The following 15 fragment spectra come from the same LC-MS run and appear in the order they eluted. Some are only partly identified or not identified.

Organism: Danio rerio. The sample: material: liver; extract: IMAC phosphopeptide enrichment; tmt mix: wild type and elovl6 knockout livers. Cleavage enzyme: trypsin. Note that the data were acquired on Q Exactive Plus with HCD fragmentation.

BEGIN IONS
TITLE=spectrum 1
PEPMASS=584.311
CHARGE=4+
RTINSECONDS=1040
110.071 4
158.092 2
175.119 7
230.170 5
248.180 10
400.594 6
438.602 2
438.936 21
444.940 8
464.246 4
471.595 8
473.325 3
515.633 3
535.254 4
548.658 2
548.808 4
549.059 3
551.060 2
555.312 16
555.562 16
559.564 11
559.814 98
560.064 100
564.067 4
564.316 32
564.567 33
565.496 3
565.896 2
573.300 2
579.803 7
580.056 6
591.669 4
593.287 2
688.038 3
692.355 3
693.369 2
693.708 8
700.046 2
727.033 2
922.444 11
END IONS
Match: [TMT6plex]-GK[TMT6plex]EK[TMT6plex]S[Phospho]DTEVETTSR
ID confidence: 0.85
Runners-up: none found
Annotation: 175.119 = y1, 464.246 = y4, 593.287 = y5, 692.355 = y6, 922.444 = y8, 471.595 = b6 3+, 158.092 = y1-NH3, 559.814 = precursor-H3PO4 4+, 579.803 = precursor-H2O 4+, 580.056 = precursor-NH3 4+, 230.170 = intact tag, 560.064 = precursor-H3PO4 4+ isotope

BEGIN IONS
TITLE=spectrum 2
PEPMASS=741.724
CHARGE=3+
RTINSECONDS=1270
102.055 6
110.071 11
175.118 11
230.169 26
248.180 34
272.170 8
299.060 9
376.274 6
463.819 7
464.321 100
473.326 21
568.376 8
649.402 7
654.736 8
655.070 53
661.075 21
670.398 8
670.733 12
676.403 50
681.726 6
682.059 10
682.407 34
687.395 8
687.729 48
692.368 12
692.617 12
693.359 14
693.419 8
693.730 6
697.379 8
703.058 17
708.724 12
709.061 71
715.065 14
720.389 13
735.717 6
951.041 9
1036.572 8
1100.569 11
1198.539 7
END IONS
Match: [TMT6plex]-RIS[Phospho]QTSM[Oxidation]S[Phospho]PK[TMT6plex]PK[TMT6plex]
ID confidence: 0.35
Runners-up: [TMT6plex]-RISQTS[Phospho]M[Oxidation]S[Phospho]PK[TMT6plex]PK[TMT6plex] [0.20]; [TMT6plex]-RISQT[Phospho]SM[Oxidation]S[Phospho]PK[TMT6plex]PK[TMT6plex] [0.15]; [TMT6plex]-RIS[Phospho]QTS[Phospho]M[Oxidation]SPK[TMT6plex]PK[TMT6plex] [0.10]
The site of the modification is ambiguous.
Annotation for the first candidate: 376.274 = y1, 473.326 = y2, 464.321 = y4 2+, 568.376 = b3-H3PO4, 1198.539 = b8-H3PO4, 709.061 = precursor-H3PO4 3+, 720.389 = precursor-CH4SO 3+, 735.717 = precursor-H2O 3+, 230.169 = intact tag

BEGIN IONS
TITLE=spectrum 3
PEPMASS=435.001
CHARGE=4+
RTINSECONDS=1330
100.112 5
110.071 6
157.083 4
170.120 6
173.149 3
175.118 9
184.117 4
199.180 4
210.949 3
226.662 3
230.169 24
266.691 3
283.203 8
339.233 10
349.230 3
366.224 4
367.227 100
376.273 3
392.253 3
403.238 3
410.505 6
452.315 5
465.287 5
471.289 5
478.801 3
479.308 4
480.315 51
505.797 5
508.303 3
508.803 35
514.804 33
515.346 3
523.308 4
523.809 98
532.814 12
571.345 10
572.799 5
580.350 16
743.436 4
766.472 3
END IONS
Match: [TMT6plex]-HIISGTS[Phospho]SIK[TMT6plex]R
ID confidence: 0.35
Runners-up: [TMT6plex]-HIIS[Phospho]GTSSIK[TMT6plex]R [0.25]; [TMT6plex]-HIISGTSS[Phospho]IK[TMT6plex]R [0.20]; [TMT6plex]-HIISGT[Phospho]SSIK[TMT6plex]R [0.15]
The site of the modification is ambiguous.
Annotation for the first candidate: 175.118 = y1, 266.691 = y2 2+, 572.799 = y8 2+, 367.227 = b1, 184.117 = b1 2+, 480.315 = b2, 515.346 = y2-NH3, 523.809 = y8-H3PO4 2+, 580.350 = y9-H3PO4 2+, 339.233 = a1, 452.315 = a2, 410.505 = precursor-H3PO4 4+, 110.071 = imm H, 230.169 = intact tag

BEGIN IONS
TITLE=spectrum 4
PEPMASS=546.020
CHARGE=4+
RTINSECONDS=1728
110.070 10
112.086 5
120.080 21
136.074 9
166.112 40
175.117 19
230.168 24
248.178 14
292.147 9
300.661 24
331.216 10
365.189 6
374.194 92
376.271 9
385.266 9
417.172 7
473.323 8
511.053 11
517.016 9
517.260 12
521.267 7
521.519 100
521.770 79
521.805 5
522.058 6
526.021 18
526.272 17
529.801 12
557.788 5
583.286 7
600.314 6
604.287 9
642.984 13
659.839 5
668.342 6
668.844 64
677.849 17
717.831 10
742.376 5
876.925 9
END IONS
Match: [TMT6plex]-S[Phospho]MSSPK[TMT6plex]YDFPGDRR
ID confidence: 0.55
Runners-up: [TMT6plex]-SMSS[Phospho]PK[TMT6plex]YDFPGDRR [0.20]; [TMT6plex]-SMS[Phospho]SPK[TMT6plex]YDFPGDRR [0.20]
The site of the modification is ambiguous.
Annotation for the first candidate: 175.117 = y1, 331.216 = y2, 166.112 = y2 2+, 600.314 = y5, 300.661 = y5 2+, 374.194 = y6 2+, 717.831 = b8 2+, 583.286 = y5-NH3, 292.147 = y5-NH3 2+, 365.189 = y6-H2O 2+, 517.260 = b3-H3PO4, 604.287 = b4-H3PO4, 529.801 = b6-H3PO4 2+, 668.844 = b8-H3PO4 2+, 742.376 = b9-H3PO4 2+, 876.925 = b12-H3PO4 2+, 521.519 = precursor-H3PO4 4+, 417.172 = internal-DFPG, 112.086 = imm R-NH3, 120.080 = imm F, 136.074 = imm Y, 230.168 = intact tag, 521.770 = precursor-H3PO4 4+ isotope

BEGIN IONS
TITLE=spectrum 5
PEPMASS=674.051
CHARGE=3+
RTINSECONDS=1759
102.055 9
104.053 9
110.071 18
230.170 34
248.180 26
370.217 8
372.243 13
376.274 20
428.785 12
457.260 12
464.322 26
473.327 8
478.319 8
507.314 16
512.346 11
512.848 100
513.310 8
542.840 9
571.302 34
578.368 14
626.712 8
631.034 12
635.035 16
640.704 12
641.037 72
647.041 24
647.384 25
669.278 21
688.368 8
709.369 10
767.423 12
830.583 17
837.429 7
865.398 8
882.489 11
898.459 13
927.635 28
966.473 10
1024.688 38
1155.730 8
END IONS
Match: [TMT6plex]-GTS[Phospho]NPVMPPPK[TMT6plex]K[TMT6plex]
ID confidence: 0.65
Runners-up: [TMT6plex]-GT[Phospho]SNPVMPPPK[TMT6plex]K[TMT6plex] [0.25]
The site of the modification is ambiguous.
Annotation for the first candidate: 376.274 = y1, 830.583 = y3, 927.635 = y4, 464.322 = y4 2+, 1024.688 = y5, 512.848 = y5 2+, 1155.730 = y6, 578.368 = y6 2+, 669.278 = b4, 865.398 = b6, 457.260 = b3-H3PO4, 571.302 = b4-H3PO4, 767.423 = b6-H3PO4, 898.459 = b7-H3PO4, 104.053 = imm M, 230.170 = intact tag

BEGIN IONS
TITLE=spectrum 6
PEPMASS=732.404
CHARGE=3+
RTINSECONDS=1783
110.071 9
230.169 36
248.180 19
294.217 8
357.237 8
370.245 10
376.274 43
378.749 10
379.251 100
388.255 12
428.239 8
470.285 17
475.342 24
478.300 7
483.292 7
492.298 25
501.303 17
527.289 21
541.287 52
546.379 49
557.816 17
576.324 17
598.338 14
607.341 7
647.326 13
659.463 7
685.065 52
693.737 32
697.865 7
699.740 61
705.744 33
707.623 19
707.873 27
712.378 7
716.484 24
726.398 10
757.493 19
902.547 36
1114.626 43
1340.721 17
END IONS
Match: [TMT6plex]-K[TMT6plex]TS[Phospho]PEPDGEGIAVK[TMT6plex]
ID confidence: 0.95
Runners-up: none found
Annotation: 376.274 = y1, 475.342 = y2, 546.379 = y3, 659.463 = y4, 716.484 = y5, 902.547 = y7, 1114.626 = y9, 557.816 = y9 2+, 1340.721 = y11, 294.217 = b1 2+, 428.239 = b3 2+, 541.287 = b5 2+, 647.326 = b7 2+, 757.493 = b3-H3PO4, 379.251 = b3-H3PO4 2+, 492.298 = b5-H3PO4 2+, 598.338 = b7-H3PO4 2+, 699.740 = precursor-H3PO4 3+, 726.398 = precursor-H2O 3+, 230.169 = intact tag

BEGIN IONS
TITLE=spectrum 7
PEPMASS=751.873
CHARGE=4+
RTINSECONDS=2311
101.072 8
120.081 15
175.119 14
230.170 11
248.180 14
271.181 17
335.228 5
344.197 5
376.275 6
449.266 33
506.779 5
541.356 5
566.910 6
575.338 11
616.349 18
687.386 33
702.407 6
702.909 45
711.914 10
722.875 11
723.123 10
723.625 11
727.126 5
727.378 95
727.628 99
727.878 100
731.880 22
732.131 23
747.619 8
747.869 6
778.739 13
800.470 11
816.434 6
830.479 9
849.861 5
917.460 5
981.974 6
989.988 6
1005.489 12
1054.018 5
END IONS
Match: [TMT6plex]-GVTEAIQS[Phospho]FSYRSQEDLNEPIRR
ID confidence: 0.40
Runners-up: [TMT6plex]-GVTEAIQSFSYRS[Phospho]QEDLNEPIRR [0.25]; [TMT6plex]-GVTEAIQSFS[Phospho]YRSQEDLNEPIRR [0.20]
The site of the modification is ambiguous.
Annotation for the first candidate: 175.119 = y1, 541.356 = y4, 271.181 = y4 2+, 449.266 = y7 2+, 506.779 = y8 2+, 616.349 = b4, 687.386 = b5, 800.470 = b6, 989.988 = y16-H3PO4 2+, 1054.018 = y17-H3PO4 2+, 1005.489 = b16-H3PO4 2+, 727.378 = precursor-H3PO4 4+, 747.619 = precursor-NH3 4+, 101.072 = imm Q, 120.081 = imm F, 230.170 = intact tag, 727.628 = precursor-H3PO4 4+ isotope, 727.878 = precursor-H3PO4 4+ 2nd isotope, 747.869 = precursor-NH3 4+ isotope

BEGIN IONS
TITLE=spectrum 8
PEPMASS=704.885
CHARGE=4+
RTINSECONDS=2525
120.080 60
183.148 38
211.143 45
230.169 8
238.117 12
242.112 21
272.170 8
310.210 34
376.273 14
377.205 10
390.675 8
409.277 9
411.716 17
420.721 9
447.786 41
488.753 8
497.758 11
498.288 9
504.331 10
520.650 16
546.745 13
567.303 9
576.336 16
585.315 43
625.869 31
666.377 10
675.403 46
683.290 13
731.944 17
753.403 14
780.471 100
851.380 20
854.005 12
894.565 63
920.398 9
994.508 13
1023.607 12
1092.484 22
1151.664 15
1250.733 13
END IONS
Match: [TMT6plex]-AQS[Phospho]SPASATFPIVVQEPPAK[TMT6plex]PR
ID confidence: 0.65
Runners-up: [TMT6plex]-AQSS[Phospho]PASATFPIVVQEPPAK[TMT6plex]PR [0.35]
The site of the modification is ambiguous.
Annotation for the first candidate: 272.170 = y2, 894.565 = y6, 447.786 = y6 2+, 1023.607 = y7, 1151.664 = y8, 576.336 = y8 2+, 1250.733 = y9, 625.869 = y9 2+, 675.403 = y10 2+, 731.944 = y11 2+, 780.471 = y12 2+, 520.650 = y12 3+, 854.005 = y13 2+, 683.290 = b4, 851.380 = b6, 498.288 = b3-H3PO4, 585.315 = b4-H3PO4, 753.403 = b6-H3PO4, 920.398 = b7-H2O, 1092.484 = b9-H2O, 183.148 = internal-PI-CO, 211.143 = internal-PI, 310.210 = internal-PIV, 409.277 = internal-PIVV, 666.377 = internal-PIVVQE, 120.080 = imm F, 230.169 = intact tag

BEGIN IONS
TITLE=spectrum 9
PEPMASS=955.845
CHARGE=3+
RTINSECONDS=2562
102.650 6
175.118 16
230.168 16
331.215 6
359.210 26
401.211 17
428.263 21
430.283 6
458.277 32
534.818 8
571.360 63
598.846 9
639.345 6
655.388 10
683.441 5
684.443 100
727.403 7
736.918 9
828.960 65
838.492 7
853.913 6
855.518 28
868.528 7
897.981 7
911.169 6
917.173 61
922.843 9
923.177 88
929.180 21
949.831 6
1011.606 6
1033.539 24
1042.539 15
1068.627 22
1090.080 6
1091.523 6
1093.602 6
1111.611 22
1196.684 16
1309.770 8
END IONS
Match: [TMT6plex]-EVLLPSSSS[Phospho]PSYLQGGVPK[TMT6plex]PER
ID confidence: 0.55
Runners-up: [TMT6plex]-EVLLPSSS[Phospho]SPSYLQGGVPK[TMT6plex]PER [0.20]; [TMT6plex]-EVLLPSS[Phospho]SSPSYLQGGVPK[TMT6plex]PER [0.20]
The site of the modification is ambiguous.
Annotation for the first candidate: 175.118 = y1, 401.211 = y3, 855.518 = y5, 428.263 = y5 2+, 1011.606 = y7, 1068.627 = y8, 534.818 = y8 2+, 1196.684 = y9, 598.846 = y9 2+, 1309.770 = y10, 655.388 = y10 2+, 736.918 = y11 2+, 828.960 = y13 2+, 1091.523 = y18 2+, 359.210 = b1, 458.277 = b2, 571.360 = b3, 684.443 = b4, 868.528 = b6, 838.492 = y5-NH3, 1042.539 = y18-H3PO4 2+, 1111.611 = b9-H3PO4, 331.215 = a1, 430.283 = a2, 923.177 = precursor-H3PO4 3+, 949.831 = precursor-H2O 3+, 230.168 = intact tag

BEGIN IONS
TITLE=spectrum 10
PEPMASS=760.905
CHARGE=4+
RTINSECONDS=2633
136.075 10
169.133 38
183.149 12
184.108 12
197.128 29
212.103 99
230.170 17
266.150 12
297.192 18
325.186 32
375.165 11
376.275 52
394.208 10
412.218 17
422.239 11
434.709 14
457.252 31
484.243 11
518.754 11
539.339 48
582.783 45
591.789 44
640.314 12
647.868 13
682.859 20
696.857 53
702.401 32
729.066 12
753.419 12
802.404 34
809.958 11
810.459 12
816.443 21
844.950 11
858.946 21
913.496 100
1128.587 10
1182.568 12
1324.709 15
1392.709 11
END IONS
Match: [TMT6plex]-RSS[Phospho]LDVSQPLPNIPVSQPNYYK[TMT6plex]
ID confidence: 0.55
Runners-up: [TMT6plex]-RS[Phospho]SLDVSQPLPNIPVSQPNYYK[TMT6plex] [0.40]
The site of the modification is ambiguous.
Annotation for the first candidate: 376.275 = y1, 539.339 = y2, 702.401 = y3, 816.443 = y4, 913.496 = y5, 457.252 = y5 2+, 1128.587 = y7, 1324.709 = y9, 434.709 = b5 2+, 484.243 = b6 2+, 1182.568 = b8, 591.789 = b8 2+, 1392.709 = b10, 696.857 = b10 2+, 802.404 = b12 2+, 858.946 = b13 2+, 518.754 = b7-H2O 2+, 582.783 = b8-H2O 2+, 647.868 = b10-H3PO4 2+, 753.419 = b12-H3PO4 2+, 809.958 = b13-H3PO4 2+, 169.133 = internal-PV-CO, 184.108 = internal-PN-CO, 197.128 = internal-PV, 212.103 = internal-PN, 325.186 = internal-LPN, 375.165 = internal-PNY, 412.218 = internal-VSQP, 422.239 = internal-PLPN, 136.075 = imm Y, 230.170 = intact tag, 810.459 = b13-H3PO4 2+ isotope

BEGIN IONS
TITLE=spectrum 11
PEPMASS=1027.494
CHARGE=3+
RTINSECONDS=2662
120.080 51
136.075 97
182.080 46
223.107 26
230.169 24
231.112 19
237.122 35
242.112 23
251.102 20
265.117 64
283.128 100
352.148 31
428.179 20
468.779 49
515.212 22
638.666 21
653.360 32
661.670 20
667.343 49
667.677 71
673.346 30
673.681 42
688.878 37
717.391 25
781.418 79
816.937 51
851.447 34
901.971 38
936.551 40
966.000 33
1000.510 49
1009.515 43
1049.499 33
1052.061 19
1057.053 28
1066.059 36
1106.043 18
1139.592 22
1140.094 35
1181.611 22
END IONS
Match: [TMT6plex]-GEYK[TMT6plex]PSGQAGQAS[Phospho]TQSLFTASYTY
ID confidence: 0.90
Runners-up: [TMT6plex]-GEYK[TMT6plex]PSGQAGQAST[Phospho]QSLFTASYTY [0.05]
The site of the modification is ambiguous.
Annotation for the first candidate: 182.080 = y1, 283.128 = y2, 936.551 = b4, 468.779 = b4 2+, 653.360 = b8 2+, 688.878 = b9 2+, 717.391 = b10 2+, 781.418 = b11 2+, 816.937 = b12 2+, 265.117 = y2-H2O, 428.179 = y3-H2O, 515.212 = y4-H2O, 851.447 = b13-H3PO4 2+, 901.971 = b14-H3PO4 2+, 966.000 = b15-H3PO4 2+, 1009.515 = b16-H3PO4 2+, 1049.499 = b16-H2O 2+, 1066.059 = b17-H3PO4 2+, 1106.043 = b17-H2O 2+, 1139.592 = b18-H3PO4 2+, 223.107 = internal-SY-CO, 242.112 = internal-PSG, 251.102 = internal-SY, 352.148 = internal-SYT, 120.080 = imm F, 136.075 = imm Y, 230.169 = intact tag, 1140.094 = b18-H3PO4 2+ isotope

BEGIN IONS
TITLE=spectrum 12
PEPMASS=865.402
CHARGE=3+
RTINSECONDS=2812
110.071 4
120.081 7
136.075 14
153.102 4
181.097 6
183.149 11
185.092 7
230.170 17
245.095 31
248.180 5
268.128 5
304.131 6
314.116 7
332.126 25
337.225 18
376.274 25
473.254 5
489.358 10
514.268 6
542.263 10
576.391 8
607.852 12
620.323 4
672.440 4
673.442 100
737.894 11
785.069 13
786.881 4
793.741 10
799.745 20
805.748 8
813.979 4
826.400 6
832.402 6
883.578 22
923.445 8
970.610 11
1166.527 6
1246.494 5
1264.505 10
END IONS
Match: [TMT6plex]-SSS[Phospho]FGS[Phospho]TSSYPM[Oxidation]SPIPSIK[TMT6plex]
ID confidence: 0.10
Runners-up: [TMT6plex]-SS[Phospho]SFGS[Phospho]TSSYPM[Oxidation]SPIPSIK[TMT6plex] [0.10]; [TMT6plex]-SSS[Phospho]FGSTS[Phospho]SYPM[Oxidation]SPIPSIK[TMT6plex] [0.10]; [TMT6plex]-SSS[Phospho]FGSTSS[Phospho]YPM[Oxidation]SPIPSIK[TMT6plex] [0.05]
The site of the modification is ambiguous.
Annotation for the first candidate: 376.274 = y1, 489.358 = y2, 576.391 = y3, 673.442 = y4, 337.225 = y4 2+, 883.578 = y6, 970.610 = y7, 607.852 = y9 2+, 473.254 = b3-H3PO4, 620.323 = b4-H3PO4, 185.092 = internal-SP, 245.095 = internal-PM[Oxidation], 314.116 = internal-PM[Oxidation]S-H2O, 332.126 = internal-PM[Oxidation]S, 542.263 = internal-PM[Oxidation]SPI, 120.081 = imm F, 136.075 = imm Y, 230.170 = intact tag

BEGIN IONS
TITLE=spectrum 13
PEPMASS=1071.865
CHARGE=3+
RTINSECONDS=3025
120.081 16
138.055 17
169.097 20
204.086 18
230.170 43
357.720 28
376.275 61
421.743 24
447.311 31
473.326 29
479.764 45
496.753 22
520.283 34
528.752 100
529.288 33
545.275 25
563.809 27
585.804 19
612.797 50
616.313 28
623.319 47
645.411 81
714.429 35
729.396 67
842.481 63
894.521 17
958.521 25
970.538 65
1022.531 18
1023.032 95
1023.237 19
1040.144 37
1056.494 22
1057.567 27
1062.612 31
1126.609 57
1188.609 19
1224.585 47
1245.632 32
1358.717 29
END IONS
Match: [TMT6plex]-EADALLQSMGITSDVSAAPAPM[Oxidation]S[Phospho]PTAK[TMT6plex]
ID confidence: 0.99
Runners-up: none found
Annotation: 376.275 = y1, 447.311 = y2, 645.411 = y4, 1056.494 = y7, 528.752 = y7 2+, 1224.585 = y9, 612.797 = y9 2+, 545.275 = b3, 616.313 = b4, 729.396 = b5, 842.481 = b6, 970.538 = b7, 1057.567 = b8, 1188.609 = b9, 1245.632 = b10, 1358.717 = b11, 714.429 = y5-H3PO4, 357.720 = y5-H3PO4 2+, 958.521 = y7-H3PO4, 479.764 = y7-H3PO4 2+, 496.753 = y7-CH4SO 2+, 1126.609 = y9-H3PO4, 563.809 = y9-H3PO4 2+, 169.097 = internal-AP, 230.170 = intact tag

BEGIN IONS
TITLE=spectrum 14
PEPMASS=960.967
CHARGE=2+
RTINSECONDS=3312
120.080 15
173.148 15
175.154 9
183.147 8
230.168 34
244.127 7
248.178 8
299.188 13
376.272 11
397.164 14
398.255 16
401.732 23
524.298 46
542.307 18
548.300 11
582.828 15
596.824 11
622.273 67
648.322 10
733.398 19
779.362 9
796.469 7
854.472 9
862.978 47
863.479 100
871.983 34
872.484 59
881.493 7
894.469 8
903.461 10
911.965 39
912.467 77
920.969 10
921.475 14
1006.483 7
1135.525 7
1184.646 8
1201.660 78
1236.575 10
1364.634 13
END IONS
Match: [TMT6plex]-S[Phospho]VGS[Phospho]PPISFLQRPF
ID confidence: 0.90
Runners-up: none found
Annotation: 894.469 = y7, 1201.660 = y10, 397.164 = b1, 1184.646 = y10-NH3, 398.255 = b2-H3PO4, 622.273 = b4-H3PO4, 911.965 = precursor-H3PO4 2+, 120.080 = imm F, 912.467 = precursor-H3PO4 2+ isotope

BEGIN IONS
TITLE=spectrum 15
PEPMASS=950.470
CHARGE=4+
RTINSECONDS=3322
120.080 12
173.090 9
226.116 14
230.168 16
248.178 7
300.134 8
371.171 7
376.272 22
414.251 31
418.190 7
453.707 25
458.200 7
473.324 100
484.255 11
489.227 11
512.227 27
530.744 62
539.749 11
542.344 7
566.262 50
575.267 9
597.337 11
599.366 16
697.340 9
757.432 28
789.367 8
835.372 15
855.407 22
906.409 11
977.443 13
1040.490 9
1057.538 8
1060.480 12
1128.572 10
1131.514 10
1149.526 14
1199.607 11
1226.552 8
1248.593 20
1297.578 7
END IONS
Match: [TMT6plex]-TT[Phospho]PPEAATAVQNSQSPMAALILAADNAGTGS[Phospho]PK[TMT6plex]
ID confidence: 0.60
Runners-up: [TMT6plex]-T[Phospho]TPPEAATAVQNSQSPMAALILAADNAGTGS[Phospho]PK[TMT6plex] [0.25]
The site of the modification is ambiguous.
Annotation for the first candidate: 376.272 = y1, 473.324 = y2, 697.340 = y4, 855.407 = y6, 1040.490 = y8, 1226.552 = y10, 1297.578 = y11, 512.227 = b2, 835.372 = b5, 906.409 = b6, 977.443 = b7, 1149.526 = b9, 1248.593 = b10, 542.344 = y3-H3PO4, 599.366 = y4-H3PO4, 757.432 = y6-H3PO4, 1057.538 = y9-H3PO4, 1128.572 = y10-H3PO4, 1199.607 = y11-H3PO4, 414.251 = b2-H3PO4, 1060.480 = b8-H2O, 1131.514 = b9-H2O, 173.090 = internal-AT, 300.134 = internal-PMA, 371.171 = internal-PMAA, 484.255 = internal-PMAAL, 597.337 = internal-PMAALI, 230.168 = intact tag